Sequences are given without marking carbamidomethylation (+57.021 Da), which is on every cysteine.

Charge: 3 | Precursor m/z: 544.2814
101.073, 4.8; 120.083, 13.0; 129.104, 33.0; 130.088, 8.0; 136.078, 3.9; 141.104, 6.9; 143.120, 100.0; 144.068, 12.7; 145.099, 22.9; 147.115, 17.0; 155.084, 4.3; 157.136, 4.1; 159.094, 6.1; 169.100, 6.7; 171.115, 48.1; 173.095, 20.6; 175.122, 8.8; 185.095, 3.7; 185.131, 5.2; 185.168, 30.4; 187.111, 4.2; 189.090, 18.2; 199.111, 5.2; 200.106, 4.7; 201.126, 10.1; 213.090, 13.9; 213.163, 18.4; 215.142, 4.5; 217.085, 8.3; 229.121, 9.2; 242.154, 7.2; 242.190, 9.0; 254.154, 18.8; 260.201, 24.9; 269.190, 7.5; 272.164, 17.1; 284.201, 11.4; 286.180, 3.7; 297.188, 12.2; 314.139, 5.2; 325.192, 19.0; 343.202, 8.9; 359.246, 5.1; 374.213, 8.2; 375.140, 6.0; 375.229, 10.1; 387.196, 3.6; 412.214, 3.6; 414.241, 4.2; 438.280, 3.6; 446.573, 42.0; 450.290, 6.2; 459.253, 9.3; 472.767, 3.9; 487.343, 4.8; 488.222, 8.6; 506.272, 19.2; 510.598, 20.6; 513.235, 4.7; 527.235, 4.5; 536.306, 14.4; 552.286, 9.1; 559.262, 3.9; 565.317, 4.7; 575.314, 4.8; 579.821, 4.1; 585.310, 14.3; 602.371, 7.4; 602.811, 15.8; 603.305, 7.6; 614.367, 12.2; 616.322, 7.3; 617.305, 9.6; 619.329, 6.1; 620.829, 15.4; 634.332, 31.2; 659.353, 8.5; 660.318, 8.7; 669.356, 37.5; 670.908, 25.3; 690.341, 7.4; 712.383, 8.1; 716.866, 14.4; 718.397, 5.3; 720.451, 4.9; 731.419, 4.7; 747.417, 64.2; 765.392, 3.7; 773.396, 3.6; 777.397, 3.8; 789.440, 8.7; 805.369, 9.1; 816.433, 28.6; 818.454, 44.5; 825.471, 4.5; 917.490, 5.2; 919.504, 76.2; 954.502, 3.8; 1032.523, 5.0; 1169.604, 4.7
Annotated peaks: 175.122 (y1), 359.246 (y3), 487.343 (y4), 602.371 (y5), 731.419 (y6), 917.490 (y7), 459.253 (y7^2+), 1032.523 (y8), 552.286 (y9^2+), 602.811 (y10^2+), 659.353 (y11^2+), 716.866 (y12^2+), 765.392 (y13^2+), 510.598 (y13^3+), 199.111 (b2), 314.139 (b3), 171.115 (a2), 159.094 (W immonium)
Hits:
#1 TPDLTADWEDKLAR (prob. 90%)
Intensity explained: 14% | Cleavages seen: 12 of 13 | Protein match: DNA topoisomerase 3 (topB, A0A2X0QJF9) | Residues: 547-560 | Species: Brochothrix thermosphacta | Measured neutral mass: 1629.822 Da

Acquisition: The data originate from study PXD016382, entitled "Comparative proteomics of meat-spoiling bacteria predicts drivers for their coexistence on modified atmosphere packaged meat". Sample details: material: bacterial cells; medium: meat simulation medium; time: exponential growth phase. The protease here was trypsin. Instrument = Q Exactive HF-X; fragmentation = HCD.